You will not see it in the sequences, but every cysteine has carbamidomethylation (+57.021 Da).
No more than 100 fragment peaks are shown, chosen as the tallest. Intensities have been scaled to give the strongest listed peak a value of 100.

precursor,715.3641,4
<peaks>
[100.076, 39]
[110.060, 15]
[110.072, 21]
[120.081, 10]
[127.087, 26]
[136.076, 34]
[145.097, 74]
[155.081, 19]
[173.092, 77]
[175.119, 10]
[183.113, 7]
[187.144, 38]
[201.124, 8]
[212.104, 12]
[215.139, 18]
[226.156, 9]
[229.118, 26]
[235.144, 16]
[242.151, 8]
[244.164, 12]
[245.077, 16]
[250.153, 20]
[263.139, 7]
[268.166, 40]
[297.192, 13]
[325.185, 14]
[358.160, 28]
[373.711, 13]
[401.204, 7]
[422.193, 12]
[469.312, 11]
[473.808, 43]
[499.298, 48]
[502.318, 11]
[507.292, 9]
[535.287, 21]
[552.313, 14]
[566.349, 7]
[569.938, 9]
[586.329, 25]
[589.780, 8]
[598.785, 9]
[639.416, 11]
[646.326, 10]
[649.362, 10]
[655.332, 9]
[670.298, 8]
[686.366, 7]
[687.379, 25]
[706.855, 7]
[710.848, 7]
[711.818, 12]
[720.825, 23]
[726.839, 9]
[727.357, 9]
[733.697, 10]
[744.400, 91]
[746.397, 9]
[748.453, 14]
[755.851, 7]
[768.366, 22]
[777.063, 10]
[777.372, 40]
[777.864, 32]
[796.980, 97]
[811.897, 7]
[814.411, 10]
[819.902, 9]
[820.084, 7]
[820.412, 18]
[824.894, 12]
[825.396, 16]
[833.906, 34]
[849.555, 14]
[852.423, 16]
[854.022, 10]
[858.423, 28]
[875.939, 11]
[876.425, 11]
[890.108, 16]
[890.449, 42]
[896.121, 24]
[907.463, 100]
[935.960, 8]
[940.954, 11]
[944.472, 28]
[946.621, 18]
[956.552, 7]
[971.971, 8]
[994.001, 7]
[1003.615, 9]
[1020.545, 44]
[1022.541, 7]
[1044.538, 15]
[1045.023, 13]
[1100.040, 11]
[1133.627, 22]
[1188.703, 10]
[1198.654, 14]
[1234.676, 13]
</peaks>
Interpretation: ATLDEIQTVHSEYHTLLYGTSPLNR
How sure: 0.99
Not ruled out: none found
Calculated monoisotopic mass: 2857.4246 Da | Precursor error: +0.9 ppm | Bonds covered: 18 of 24 | Protein: Histone deacetylase 5 (HDAC5, Q9UQL6) | Observed mass: 2857.427 Da
Interpreted peaks: 110.072 = imm H, 136.076 = imm Y, 145.097 = a2, 155.081 = b2-H2O, 173.092 = b2, 175.119 = y1, 183.113 = internal-TV-H2O, 187.144 = internal-TL-CO, 201.124 = internal-TV, 215.139 = internal-TL, 229.118 = internal-LD, 242.151 = internal-IQ, 245.077 = internal-DE, 250.153 = y4^2, 268.166 = b3-H2O, 358.160 = internal-LDE, 401.204 = b4, 499.298 = y4, 586.329 = y5, 686.366 = y12^2, 687.379 = y6, 744.400 = y7, 777.063 = y20^3, 820.084 = y21^3, 820.412 = y21^3+i, 858.423 = y22^3, 875.939 = y15^2, 896.121 = y23^3, 907.463 = y8, 935.960 = y16-NH3^2, 944.472 = y16^2, 994.001 = y17^2, 1020.545 = y9, 1044.538 = y18^2, 1100.040 = y19-NH3^2, 1133.627 = y10, 1234.676 = y11
Apparently also in the isolation window: GPGLNLPPPIGGAGPPLGLPKPK (3+, m/z 715.42): 212.104 = b3, 244.164 = y2, 325.185 = b4, 469.312 = y4, 552.313 = b6, 639.416 = y6, 649.362 = b7, 849.555 = y8, 956.552 = b10, 1188.703 = y13, 1198.654 = b14

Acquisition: The sample is from Homo sapiens. The sample: strain: HEK293T; medium: DMEM with 10% fetal calf serum and 2 mM glutamine; method: Q Exactive, HCD, label-free. Digested with trypsin. Tandem mass spectra were obtained by HCD.